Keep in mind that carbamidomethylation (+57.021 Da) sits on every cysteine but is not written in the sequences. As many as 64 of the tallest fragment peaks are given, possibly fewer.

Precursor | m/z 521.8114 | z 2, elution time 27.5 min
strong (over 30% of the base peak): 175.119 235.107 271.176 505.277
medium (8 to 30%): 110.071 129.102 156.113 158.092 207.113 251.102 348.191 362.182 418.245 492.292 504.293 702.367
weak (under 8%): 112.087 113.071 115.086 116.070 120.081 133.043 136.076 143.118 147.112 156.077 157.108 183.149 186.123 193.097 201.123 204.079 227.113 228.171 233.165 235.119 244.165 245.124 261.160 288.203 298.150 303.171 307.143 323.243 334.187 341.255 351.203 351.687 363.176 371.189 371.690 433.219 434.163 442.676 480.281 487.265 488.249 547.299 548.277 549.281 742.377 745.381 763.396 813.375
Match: no reliable match

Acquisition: The material is from Bos taurus. Sample conditions: material: rod outer segment membranes. The digestion used trypsin. Tandem mass spectra were obtained on Orbitrap Exploris 480 by means of HCD fragmentation.